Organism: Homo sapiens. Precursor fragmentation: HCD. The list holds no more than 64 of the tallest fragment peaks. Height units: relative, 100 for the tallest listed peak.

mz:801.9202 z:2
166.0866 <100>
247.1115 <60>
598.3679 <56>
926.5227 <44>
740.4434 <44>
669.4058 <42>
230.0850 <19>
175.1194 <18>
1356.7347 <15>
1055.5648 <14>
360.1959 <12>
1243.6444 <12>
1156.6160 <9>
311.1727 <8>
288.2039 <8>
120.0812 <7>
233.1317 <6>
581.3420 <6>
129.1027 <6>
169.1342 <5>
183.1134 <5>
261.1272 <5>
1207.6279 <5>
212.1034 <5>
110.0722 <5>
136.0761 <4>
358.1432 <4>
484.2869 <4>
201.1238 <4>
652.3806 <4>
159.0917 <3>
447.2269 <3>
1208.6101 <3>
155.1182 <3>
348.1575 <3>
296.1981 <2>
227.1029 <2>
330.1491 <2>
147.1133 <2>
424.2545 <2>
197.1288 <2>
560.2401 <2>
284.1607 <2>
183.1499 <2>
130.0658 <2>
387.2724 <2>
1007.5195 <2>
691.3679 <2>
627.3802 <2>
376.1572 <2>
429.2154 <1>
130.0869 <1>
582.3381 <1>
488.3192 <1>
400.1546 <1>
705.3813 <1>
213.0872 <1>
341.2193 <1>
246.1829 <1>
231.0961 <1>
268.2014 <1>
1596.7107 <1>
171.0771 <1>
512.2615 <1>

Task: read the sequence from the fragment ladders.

The neutral mass is 1601.826 Da for the 2+ precursor at m/z 801.9202.

y series, C-terminal end first, starting from the mass of water plus a proton (19.018):
y1 175.1194: +156.1016 = R
y2 288.2039: +113.0845 = L/I
y3 387.2724: +99.0685 = V
y5 598.3679: +211.0955 = a gap, perhaps N + P
y6 669.4058: +71.0379 = A
y7 740.4434: +71.0376 = A
y8 926.5227: +186.0793 = W
y9 1055.5648: +129.0421 = E
y10 1156.6160: +101.0512 = T
y11 1243.6444: +87.0284 = S
y12 1356.7347: +113.0903 = L/I
Remainder from the last y ion to MH+: 246.10 = a gap, perhaps M(+15.99) + V

b series, N-terminal residue first, counted from a proton (1.007):
b2 247.1115: +246.1042 = a gap, perhaps M(+15.99) + V
b3 360.1959: +113.0844 = L/I
b4 447.2269: +87.0310 = S

From these steps alone: [gap 246.1042]LSTEWAA[gap 211.0955]VLR. I and L are not distinguished.

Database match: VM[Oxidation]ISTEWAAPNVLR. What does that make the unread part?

246.1042: VM[Oxidation], 246.104 by calculation
211.0955: PN, 211.096 by calculation
Peptide mass: 1601.824 Da (calculated).

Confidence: 99%
Marked peaks:
159.0917: immonium W
175.1194: y_1
183.1134: b_2-CH4SO
201.1238: int. IS
212.1034: int. PN
213.0872: int. TE-H2O
231.0961: int. TE
233.1317: int. M[Oxidation]I-CO
247.1115: b_2
261.1272: int. M[Oxidation]I
288.2039: y_2
296.1981: b_3-CH4SO
311.1727: int. PNV
330.1491: int. M[Oxidation]IS-H2O
348.1575: int. M[Oxidation]IS
360.1959: b_3
387.2724: y_3
424.2545: int. PNVL
429.2154: b_4-H2O
447.2269: b_4
484.2869: y_4-NH3
581.3420: y_5-NH3
598.3679: y_5
652.3806: y_6-NH3
669.4058: y_6
740.4434: y_7
926.5227: y_8
1055.5648: y_9
1156.6160: y_10
1243.6444: y_11
1356.7347: y_12